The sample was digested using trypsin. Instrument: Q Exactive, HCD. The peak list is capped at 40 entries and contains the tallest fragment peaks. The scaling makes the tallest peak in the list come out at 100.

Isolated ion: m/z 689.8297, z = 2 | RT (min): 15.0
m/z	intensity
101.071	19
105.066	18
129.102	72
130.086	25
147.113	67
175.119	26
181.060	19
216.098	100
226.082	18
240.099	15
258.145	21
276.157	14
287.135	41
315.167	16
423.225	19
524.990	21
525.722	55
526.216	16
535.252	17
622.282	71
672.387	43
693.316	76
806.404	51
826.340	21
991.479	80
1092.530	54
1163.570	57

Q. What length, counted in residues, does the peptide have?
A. A total of 14 residues.

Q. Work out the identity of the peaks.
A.
101.071 → imm. Q
175.119 → y1
216.098 → b2
287.135 → b3
535.252 → y5
622.282 → y6
693.316 → y7
806.404 → y8
991.479 → y10
1092.530 → y11
1163.570 → y12

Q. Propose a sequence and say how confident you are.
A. SQATGQLASGSESR
Posterior probability: 0.99

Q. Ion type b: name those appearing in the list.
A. b2 and b3.

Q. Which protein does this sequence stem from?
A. Voltage-gated chloride channel TMC4 (Tmc4, Q7TQ65), residues 89 to 102.

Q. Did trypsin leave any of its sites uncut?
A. None present.

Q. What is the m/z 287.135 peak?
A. m/z 287.135 is assigned as b3, that is, the first 3 residues (SQA), charge 1+.